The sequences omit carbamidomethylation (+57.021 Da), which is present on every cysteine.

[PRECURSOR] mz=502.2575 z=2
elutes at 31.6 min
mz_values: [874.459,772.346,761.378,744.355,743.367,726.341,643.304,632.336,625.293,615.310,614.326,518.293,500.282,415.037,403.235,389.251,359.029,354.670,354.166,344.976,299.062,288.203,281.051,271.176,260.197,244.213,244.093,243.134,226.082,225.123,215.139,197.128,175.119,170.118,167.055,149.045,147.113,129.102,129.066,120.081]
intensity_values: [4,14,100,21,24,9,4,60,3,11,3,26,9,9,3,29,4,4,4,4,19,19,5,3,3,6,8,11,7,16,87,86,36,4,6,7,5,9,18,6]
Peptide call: EIENETIR
P(correct): 0.99
Chemical formula: C41H70N12O17 | Calculated monoisotopic mass: 1002.4982 Da | Share of listed intensity explained: 68% | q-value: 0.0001 | Organism: Entamoeba histolytica
Fragment assignments: y6 (761.378); a2 (215.139); y5 (632.336); y1 (175.119); y3 (389.251); y4 (518.293); y6-H2O (743.367); y6-NH3 (744.355); y2 (288.203); b2-H2O (225.123); y5-NH3 (615.310); b2 (243.134); y4-H2O (500.282); int. EN (244.093); int. EN-H2O (226.082); b3-H2O (354.166); y7 (874.459); y2-NH3 (271.176); y5-H2O (614.326)

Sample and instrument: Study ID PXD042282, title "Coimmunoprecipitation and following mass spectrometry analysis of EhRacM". Organism: Entamoeba histolytica HM-1:IMSS. Conditions of this sample: strain: HM-1:IMSS; material: trophozoites; genotype: empty vector (pEhEx-HA mock); treatment: DSP crosslinking; medium: BIS medium; extract: anti-HA co-immunoprecipitation eluate. Proteins were digested with trypsin. The mass spectrometer used for acquisition was Orbitrap Fusion Lumos.